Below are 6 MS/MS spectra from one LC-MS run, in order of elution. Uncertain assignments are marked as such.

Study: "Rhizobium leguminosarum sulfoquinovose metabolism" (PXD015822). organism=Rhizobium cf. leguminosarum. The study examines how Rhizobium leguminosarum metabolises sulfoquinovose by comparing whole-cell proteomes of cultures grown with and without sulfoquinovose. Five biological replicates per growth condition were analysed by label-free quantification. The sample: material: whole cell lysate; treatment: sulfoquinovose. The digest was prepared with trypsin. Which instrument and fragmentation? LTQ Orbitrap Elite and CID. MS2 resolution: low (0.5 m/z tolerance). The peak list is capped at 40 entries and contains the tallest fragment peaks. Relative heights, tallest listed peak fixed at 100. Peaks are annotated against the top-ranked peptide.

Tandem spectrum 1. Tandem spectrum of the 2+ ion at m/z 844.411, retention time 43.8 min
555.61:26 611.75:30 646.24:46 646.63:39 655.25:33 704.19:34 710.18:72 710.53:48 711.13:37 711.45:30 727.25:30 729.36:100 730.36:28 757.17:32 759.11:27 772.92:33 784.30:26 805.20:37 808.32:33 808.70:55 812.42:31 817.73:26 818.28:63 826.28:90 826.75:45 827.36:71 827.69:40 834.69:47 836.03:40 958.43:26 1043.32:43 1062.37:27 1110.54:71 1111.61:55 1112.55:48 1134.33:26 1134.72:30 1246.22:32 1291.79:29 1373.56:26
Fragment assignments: no ion series assigned
Call: not identified

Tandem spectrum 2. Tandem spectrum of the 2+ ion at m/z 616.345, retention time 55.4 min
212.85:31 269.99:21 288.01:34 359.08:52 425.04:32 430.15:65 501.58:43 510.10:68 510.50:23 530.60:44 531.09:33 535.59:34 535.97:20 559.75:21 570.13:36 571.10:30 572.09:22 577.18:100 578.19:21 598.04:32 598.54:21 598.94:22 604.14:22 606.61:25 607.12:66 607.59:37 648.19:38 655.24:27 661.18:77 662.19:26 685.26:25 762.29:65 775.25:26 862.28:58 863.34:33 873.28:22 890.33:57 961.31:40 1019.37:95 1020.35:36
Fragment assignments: no ion series assigned
Call: none found

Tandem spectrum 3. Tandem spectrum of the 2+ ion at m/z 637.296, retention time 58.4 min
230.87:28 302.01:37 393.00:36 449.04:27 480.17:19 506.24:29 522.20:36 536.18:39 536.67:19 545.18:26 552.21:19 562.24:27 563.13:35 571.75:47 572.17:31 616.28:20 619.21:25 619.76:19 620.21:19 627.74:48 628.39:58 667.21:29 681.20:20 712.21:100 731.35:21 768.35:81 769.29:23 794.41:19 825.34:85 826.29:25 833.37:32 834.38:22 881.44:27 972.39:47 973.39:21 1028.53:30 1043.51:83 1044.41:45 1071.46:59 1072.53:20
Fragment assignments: 552.21 = y4, 712.21 = y5 +C[Carbamidomethyl], 825.34 = y6 +I, 972.39 = y7 +F, 1043.51 = y8 +A, 522.20 = y8²⁺, 302.01 = b3 +TEA, 449.04 = b4 +F, 562.24 = b5 +I, 628.39 = parent-H2O²⁺, 826.29 = y6 iso1, 973.39 = y7 iso1, 1044.41 = y8 iso1
Call: TEAFIC[Carbamidomethyl]DYVR (probable)
Intensity explained: 43%

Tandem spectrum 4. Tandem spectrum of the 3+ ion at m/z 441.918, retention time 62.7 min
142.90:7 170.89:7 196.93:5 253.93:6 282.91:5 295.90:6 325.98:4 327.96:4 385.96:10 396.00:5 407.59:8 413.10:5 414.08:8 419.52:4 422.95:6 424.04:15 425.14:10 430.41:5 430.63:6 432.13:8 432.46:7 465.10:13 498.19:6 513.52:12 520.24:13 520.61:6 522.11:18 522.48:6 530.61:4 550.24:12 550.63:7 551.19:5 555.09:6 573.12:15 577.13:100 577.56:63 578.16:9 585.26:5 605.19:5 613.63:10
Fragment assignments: no ion series assigned
Call: no reliable match

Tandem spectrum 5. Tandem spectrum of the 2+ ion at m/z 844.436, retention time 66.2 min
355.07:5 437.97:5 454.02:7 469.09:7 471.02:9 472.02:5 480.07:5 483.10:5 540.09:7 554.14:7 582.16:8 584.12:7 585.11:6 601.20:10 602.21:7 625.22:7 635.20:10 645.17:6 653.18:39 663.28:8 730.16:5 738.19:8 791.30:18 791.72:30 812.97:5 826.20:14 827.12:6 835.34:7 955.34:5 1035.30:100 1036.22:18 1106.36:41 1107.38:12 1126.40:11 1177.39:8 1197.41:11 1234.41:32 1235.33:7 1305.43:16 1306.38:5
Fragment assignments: 1035.30 = y9, 1106.36 = y10 +A, 1177.39 = y11 +A, 1234.41 = y12 +G, 1305.43 = y13 +A, 738.19 = y15²⁺ +GL, 454.02 = b5, 582.16 = b7 +GA, 635.20 = b8-H2O, 355.07 = a4, 483.10 = a6, 625.22 = a8, 653.18 = b8 or y13²⁺, 835.34 = parent-H2O²⁺, 1036.22 = y9 iso1, 1107.38 = y10 iso1, 1235.33 = y12 iso1, 1306.38 = y13 iso1
Call: VLGLAGAAPMESSESLR (probable)
Intensity explained: 64%

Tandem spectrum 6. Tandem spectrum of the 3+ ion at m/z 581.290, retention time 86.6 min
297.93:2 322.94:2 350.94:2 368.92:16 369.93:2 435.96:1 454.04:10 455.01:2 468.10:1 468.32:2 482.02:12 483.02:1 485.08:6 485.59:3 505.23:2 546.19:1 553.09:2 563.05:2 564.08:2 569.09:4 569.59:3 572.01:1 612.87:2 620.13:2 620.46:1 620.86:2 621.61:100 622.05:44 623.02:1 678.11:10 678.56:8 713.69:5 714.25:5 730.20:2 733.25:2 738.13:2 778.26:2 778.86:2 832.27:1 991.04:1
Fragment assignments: 620.13 = y5, 485.08 = y8²⁺ +HVL, 621.61 = y10²⁺ +SW, 678.11 = y11²⁺ +I, 713.69 = y12²⁺ +A, 368.92 = b4-H2O, 482.02 = b5-H2O, 369.93 = b4-H2O iso1, 483.02 = b5-H2O iso1
Call: EGEAISWHVLDMLNK (secure)
Intensity explained: 57%